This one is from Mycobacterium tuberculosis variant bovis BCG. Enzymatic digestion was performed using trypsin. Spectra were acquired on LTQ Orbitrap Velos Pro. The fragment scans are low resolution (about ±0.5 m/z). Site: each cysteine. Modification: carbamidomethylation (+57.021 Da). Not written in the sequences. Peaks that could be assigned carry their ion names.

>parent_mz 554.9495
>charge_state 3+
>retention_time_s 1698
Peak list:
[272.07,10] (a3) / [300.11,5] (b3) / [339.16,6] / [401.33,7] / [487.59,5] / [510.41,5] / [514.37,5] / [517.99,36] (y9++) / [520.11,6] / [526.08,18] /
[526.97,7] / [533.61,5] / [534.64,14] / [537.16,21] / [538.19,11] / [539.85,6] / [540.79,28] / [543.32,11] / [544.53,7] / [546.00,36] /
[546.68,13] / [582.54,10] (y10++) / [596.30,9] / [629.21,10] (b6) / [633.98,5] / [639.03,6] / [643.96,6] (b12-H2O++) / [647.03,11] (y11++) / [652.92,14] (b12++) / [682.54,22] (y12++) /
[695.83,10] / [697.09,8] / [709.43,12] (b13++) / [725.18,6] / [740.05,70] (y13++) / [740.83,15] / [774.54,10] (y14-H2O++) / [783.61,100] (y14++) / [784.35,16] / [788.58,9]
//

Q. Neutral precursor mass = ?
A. 1661.827 Da = 3 × (m/z − 1.00728).

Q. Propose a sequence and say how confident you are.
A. PSDAEEARTEAFLVK
Confidence: 0.99
Competing matches: none found

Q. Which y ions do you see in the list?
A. y9, y10, y11, y12, y13 and y14.

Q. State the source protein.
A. Probable acyl-CoA dehydrogenase FadE10 (fadE10, P9WQF7), residues 49 to 63.